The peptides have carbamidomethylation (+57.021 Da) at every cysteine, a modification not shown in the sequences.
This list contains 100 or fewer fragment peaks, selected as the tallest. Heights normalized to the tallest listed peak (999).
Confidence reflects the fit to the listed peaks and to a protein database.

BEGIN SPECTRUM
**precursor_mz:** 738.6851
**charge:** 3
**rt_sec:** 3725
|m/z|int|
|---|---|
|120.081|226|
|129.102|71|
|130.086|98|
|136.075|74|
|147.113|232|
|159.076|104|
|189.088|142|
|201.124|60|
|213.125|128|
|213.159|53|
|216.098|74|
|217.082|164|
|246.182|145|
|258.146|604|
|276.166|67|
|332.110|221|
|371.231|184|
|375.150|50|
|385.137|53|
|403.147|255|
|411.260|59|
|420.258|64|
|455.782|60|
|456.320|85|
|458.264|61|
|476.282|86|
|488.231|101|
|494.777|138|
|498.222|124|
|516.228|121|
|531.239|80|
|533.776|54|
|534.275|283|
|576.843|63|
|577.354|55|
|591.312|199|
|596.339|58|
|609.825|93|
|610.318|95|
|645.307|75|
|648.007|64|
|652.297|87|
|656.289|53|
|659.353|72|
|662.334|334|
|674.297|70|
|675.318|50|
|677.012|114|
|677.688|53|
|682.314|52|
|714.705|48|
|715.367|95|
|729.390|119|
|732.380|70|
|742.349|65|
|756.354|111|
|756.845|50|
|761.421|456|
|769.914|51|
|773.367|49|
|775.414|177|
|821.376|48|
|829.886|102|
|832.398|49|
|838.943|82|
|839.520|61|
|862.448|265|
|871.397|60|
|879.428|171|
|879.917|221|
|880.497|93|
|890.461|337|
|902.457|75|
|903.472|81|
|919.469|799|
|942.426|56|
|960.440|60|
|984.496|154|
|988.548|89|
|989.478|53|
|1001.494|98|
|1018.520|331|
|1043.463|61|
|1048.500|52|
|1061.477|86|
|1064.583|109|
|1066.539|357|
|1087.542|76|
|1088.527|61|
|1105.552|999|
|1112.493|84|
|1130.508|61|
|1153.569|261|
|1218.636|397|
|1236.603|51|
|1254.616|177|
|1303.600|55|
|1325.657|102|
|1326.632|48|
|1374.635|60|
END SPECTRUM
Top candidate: SEDALGTSQATSFGSLQCQVK
Confidence in the match: almost certain
Lower-ranked matches: none
PTMs: only the fixed ones; Chemical formula: C91H148N26O36S; Precursor error: +2.9 ppm; Precursor neutral mass: 2213.033 Da; Residues whose order the peaks leave open: S1-E2, G6-T7, S8-Q9, C18-Q19
Annotated peaks: imm(F) at 120.081, y1-H2O at 129.102, y1-NH3 at 130.086, y1 at 147.113, a2 at 189.088, b2 at 217.082, y2 at 246.182, int(GSL) at 258.146, b3 at 332.110, a4 at 375.150, b4-H2O at 385.137, b4 at 403.147, b5-H2O at 498.222, b5 at 516.228, y9^2 at 533.776, y4 at 534.275, y5-NH3 at 645.307, b7-H2O at 656.289, y5 at 662.334, b7 at 674.297, y6 at 775.414, y7 at 862.448, y8 at 919.469, b10-H2O at 942.426, b11-H2O at 1043.463, b11 at 1061.477, y9 at 1066.539, b12-H2O at 1130.508, y10 at 1153.569, y11-H2O at 1236.603, y11 at 1254.616, y12 at 1325.657

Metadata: The protease used was trypsin. MS instrument: Orbitrap Fusion Lumos | fragmentation: HCD.